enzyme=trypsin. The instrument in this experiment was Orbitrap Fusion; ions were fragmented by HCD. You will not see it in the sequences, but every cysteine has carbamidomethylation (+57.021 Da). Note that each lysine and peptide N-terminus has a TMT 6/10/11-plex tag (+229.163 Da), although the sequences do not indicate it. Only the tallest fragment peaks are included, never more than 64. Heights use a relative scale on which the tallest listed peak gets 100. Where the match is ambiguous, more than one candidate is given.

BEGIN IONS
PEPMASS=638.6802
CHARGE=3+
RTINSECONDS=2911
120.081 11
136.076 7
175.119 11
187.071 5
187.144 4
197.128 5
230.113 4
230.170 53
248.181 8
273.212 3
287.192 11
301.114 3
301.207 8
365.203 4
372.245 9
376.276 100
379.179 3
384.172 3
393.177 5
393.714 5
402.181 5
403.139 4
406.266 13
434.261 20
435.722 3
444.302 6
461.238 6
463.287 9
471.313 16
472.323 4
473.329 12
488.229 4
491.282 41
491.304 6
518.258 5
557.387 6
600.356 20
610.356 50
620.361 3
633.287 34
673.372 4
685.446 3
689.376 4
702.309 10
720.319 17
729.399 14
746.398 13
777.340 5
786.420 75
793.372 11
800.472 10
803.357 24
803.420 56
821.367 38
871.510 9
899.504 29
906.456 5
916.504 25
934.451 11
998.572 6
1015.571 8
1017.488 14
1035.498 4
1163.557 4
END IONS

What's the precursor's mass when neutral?
Computed: 1913.019 Da. Method: (m/z − 1.00728) × 3.

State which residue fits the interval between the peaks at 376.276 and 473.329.
The gap is 97.053, which matches proline (P), residue mass 97.053.

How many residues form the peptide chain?
Number of residues: 12.

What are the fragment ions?
| m/z | ion |
|---|---|
| 376.276 | y1 |
| 473.329 | y2 |
| 444.302 | b2 |
| 557.387 | b3 |
| 685.446 | b4 |
| 800.472 | b5 |
| 120.081 | imm F |
| 136.076 | imm Y |
| 230.170 | intact tag |

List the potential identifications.
#1 TLLQDFSYDEPK	0.98

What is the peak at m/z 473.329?
m/z 473.329 represents y2, namely the last 2 residues (PK), charge 1+.

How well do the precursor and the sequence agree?
The mass error is 0.0 ppm, as the calculated m/z is 638.6802.